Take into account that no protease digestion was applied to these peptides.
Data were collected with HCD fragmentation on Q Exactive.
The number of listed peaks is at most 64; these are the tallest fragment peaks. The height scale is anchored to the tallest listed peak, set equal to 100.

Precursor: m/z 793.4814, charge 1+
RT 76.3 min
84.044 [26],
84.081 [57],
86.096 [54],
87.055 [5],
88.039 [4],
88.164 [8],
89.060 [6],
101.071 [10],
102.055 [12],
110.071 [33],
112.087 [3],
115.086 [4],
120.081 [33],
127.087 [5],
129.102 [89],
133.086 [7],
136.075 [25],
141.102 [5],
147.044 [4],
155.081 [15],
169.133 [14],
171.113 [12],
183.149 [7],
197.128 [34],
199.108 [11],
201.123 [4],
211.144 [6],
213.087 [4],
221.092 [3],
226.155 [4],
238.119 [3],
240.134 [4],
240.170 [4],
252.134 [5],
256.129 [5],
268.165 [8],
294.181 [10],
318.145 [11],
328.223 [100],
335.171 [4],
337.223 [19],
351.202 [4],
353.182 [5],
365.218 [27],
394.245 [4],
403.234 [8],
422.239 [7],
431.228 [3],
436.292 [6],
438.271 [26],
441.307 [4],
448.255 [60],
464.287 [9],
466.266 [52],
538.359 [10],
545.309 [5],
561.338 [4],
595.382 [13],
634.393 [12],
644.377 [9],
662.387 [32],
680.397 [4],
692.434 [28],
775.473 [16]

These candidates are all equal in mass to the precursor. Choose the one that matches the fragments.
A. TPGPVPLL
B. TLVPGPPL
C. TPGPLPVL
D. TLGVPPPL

Candidate C: TPGPLPVL.

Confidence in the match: 0.99
Peak labels: y3 at 328.223, y4 at 441.307, y5 at 538.359, y6 at 595.382, y7 at 692.434, b2 at 199.108, b3 at 256.129, b4 at 353.182, b5 at 466.266, b7 at 662.387, b4-H2O at 335.171, b5-H2O at 448.255, b6-H2O at 545.309, b7-H2O at 644.377, a2 at 171.113, a5 at 438.271, a7 at 634.393, prec-H2O at 775.473, internal PG-CO at 127.087, internal PG at 155.081, internal PV-CO at 169.133, internal PL-CO at 183.149, internal PV at 197.128, internal PL at 211.144, internal PGP at 252.134, internal GPL at 268.165, internal PGPL at 365.218, internal PGPLPV at 561.338, imm L/I at 86.096